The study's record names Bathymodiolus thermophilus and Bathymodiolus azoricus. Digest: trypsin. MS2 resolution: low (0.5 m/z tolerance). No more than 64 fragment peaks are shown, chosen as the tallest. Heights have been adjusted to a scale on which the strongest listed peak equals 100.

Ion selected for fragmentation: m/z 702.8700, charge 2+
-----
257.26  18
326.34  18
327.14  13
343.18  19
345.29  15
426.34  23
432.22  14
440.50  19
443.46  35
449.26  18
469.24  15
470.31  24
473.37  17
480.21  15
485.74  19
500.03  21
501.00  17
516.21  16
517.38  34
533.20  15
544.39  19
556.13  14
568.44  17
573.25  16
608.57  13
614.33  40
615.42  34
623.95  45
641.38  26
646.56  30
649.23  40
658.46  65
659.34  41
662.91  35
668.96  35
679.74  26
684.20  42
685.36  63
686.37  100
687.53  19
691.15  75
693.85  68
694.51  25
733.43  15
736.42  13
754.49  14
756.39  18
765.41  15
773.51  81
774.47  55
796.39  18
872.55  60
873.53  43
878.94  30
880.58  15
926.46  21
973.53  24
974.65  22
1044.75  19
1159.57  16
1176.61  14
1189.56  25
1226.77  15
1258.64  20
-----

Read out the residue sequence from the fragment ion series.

With m/z 702.8700 and charge 2+, the precursor has a neutral mass of 1403.725 Da.

From a start of water plus a proton (19.018), the y ions read from the C-terminal end:
y 443.46: +424.44 = a gap that this step does not resolve
y 544.39: +100.93 = T
y 615.42: +71.03 = A
y 686.37: +70.95 = A
y 773.51: +87.14 = S
y 872.55: +99.04 = V
y 973.53: +100.98 = T
y 1044.75: +71.22 = A
y 1159.57: +114.82 = D
Step from the final y ion to the whole peptide (MH+): 245.16 = a gap (could be M + N, in either order)

Reading the b ions from the N-terminus, with a proton (1.007) as the start:
b 432.22: +431.21 = a gap that this step does not resolve
b 533.20: +100.98 = T
b 1258.64: +725.44 = a gap that this step does not resolve
From the final b ion to the whole peptide (MH+ minus water): 128.08 = K/Q

Between the cleavages of b 1258.64 and y 443.46, by the precursor mass: 296.36 = a gap that this step does not resolve

Putting the steps together: <gap 245.16>DATVSAAT<gap 296.36>(K/Q). This is not a full sequence.

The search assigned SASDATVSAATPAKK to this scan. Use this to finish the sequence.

245.16: SAS, 245.101 by calculation
296.36: PAK, 296.185 by calculation
Its calculated mass is 1403.726 Da, and the precursor gives 1403.725.

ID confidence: 99%
Peak labels: 257.26 y2-H2O; 343.18 b4-H2O; 426.34 y4-NH3; 432.22 b5; 443.46 y4; 533.20 b6; 544.39 y5; 614.33 b7-H2O; 615.42 y6; 623.95 y13^2; 686.37 y7; 687.53 y7 M+1; 693.85 prec-H2O^2; 773.51 y8; 872.55 y9; 873.53 y9 M+1; 973.53 y10; 1044.75 y11; 1159.57 y12; 1258.64 b14